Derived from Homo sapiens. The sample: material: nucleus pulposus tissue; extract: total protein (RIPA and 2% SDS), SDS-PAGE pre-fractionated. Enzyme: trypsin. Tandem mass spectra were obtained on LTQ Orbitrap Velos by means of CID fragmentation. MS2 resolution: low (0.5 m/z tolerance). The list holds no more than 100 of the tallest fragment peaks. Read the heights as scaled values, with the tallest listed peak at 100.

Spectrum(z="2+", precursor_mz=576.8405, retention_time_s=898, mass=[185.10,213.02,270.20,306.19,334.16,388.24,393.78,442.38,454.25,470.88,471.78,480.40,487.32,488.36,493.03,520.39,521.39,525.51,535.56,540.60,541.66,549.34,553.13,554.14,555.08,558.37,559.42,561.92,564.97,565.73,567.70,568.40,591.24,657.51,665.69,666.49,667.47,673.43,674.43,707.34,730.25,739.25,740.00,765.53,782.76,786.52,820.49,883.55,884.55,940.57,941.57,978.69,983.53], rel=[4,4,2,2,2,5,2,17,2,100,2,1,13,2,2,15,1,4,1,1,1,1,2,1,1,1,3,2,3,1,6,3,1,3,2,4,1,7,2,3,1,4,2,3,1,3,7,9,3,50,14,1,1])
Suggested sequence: IVGPLE(cam)VNVR
Match confidence: 90%
Modified residues: carbamidomethylation on E6 | Error: +0.2 ppm | Matched intensity: 76% | Bonds covered: 7 of 9 | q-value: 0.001 | Protein match: Cartilage intermediate layer protein 1 (CILP, O75339) | Location: 960-969 | Taxon: Homo sapiens | Observed mass: 1151.666 Da | Order not shown by the fragments: N8-R10
Peak annotations:
470.88  y8^2+
940.57  y8
442.38  y7^2+
520.39  y9^2+
941.57  y8 M+1
487.32  y4
883.55  y7
673.43  y5
388.24  y3
185.10  a2
666.49  b6
786.52  y6
765.53  b7
884.55  y7 M+1
674.43  y5 M+1
488.36  y4 M+1
480.40  b5
667.47  b6 M+1